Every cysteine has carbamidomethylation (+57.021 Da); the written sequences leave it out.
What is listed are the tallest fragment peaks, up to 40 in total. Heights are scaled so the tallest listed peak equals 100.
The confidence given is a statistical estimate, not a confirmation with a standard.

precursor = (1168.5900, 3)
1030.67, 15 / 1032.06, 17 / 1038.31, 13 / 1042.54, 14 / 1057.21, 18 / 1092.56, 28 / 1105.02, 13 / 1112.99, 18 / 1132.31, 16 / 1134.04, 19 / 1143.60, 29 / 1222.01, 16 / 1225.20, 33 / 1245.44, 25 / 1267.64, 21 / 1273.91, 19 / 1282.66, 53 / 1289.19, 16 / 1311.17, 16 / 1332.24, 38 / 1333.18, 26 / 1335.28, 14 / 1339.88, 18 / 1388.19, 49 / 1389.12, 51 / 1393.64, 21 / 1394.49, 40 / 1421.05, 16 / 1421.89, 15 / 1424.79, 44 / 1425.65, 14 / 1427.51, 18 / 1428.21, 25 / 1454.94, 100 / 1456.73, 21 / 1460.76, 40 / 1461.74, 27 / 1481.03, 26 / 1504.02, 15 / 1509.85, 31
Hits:
1) DLADELALVDVMEDKLKGEMMDLQHGSLFLK, possible
What each peak is:
1030.67, 15 ? / 1032.06, 17 ? / 1038.31, 13 ? / 1042.54, 14 y9 / 1057.21, 18 ? / 1092.56, 28 ? / 1105.02, 13 ? / 1112.99, 18 ? / 1132.31, 16 ? / 1134.04, 19 ? / 1143.60, 29 ? / 1222.01, 16 ? / 1225.20, 33 y21++ / 1245.44, 25 ? / 1267.64, 21 b12-H2O / 1273.91, 19 ? / 1282.66, 53 y22++ / 1289.19, 16 ? / 1311.17, 16 ? / 1332.24, 38 y23++ / 1333.18, 26 ? / 1335.28, 14 ? / 1339.88, 18 ? / 1388.19, 49 ? / 1389.12, 51 y24++ / 1393.64, 21 ? / 1394.49, 40 ? / 1421.05, 16 b25++ / 1421.89, 15 ? / 1424.79, 44 ? / 1425.65, 14 ? / 1427.51, 18 ? / 1428.21, 25 ? / 1454.94, 100 ? / 1456.73, 21 ? / 1460.76, 40 ? / 1461.74, 27 ? / 1481.03, 26 y26++ / 1504.02, 15 ? / 1509.85, 31 ?

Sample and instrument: Peptides were generated by digestion with trypsin. Ion dissociation was performed by CID. The fragment scans are low resolution (about ±0.5 m/z).